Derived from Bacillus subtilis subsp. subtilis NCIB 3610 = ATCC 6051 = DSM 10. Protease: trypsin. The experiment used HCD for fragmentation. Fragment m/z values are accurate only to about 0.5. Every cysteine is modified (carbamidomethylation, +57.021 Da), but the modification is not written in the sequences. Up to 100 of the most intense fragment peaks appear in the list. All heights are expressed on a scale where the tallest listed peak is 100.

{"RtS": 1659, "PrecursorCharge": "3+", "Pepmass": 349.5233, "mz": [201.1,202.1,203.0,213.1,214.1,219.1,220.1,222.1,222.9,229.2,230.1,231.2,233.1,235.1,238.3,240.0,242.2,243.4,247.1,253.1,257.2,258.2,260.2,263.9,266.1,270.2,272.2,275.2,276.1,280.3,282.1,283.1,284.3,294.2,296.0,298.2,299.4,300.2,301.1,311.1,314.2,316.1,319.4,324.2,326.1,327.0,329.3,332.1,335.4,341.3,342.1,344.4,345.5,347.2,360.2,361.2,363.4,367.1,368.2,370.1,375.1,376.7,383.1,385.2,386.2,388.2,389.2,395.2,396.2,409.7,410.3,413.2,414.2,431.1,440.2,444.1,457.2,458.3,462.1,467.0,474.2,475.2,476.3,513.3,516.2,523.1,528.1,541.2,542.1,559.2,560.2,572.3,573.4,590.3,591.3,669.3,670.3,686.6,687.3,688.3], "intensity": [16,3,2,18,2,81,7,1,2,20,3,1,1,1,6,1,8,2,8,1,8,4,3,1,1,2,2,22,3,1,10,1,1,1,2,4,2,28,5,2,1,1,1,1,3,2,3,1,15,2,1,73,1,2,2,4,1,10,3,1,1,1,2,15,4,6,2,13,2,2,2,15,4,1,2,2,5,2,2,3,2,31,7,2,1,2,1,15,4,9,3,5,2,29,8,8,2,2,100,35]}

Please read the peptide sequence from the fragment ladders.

The precursor is at m/z 349.5233, its charge is 3+, and its neutral mass is 1045.548 Da.

y series | from C-terminus | start H2O + H+ (19.018):
y2 275.2: +256.2 = tentatively K/Q + K/Q
y3 388.2: +113.0 = L/I
y4 475.2: +87.0 = S
y5 590.3: +115.1 = D
y6 687.3: +97.0 = P
Beyond the last y ion, up to the whole peptide (MH+): 359.3 = a gap of unknown composition

Together the steps give <gap 359.3>PDSL<gap 256.2>, with each open stretch written as its mass. Read L as L or I.

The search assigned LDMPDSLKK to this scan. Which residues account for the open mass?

Gap 359.3 -> LDM (359.151)
Gap 256.2 -> KK (256.190)
Calculated mass 1045.548 Da; observed 1045.548 Da.

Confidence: secure, 99%
Labelled peaks: y6 at 687.3 | y6++ at 344.4 | y6 13C at 688.3 | y4 at 475.2 | y5 at 590.3 | y2 at 275.2 | b4++ or b2 at 229.2 | a2 at 201.1 | y5 13C at 591.3 | y4 13C at 476.3 | y3 at 388.2 | y7++ at 409.7 | y3 13C at 389.2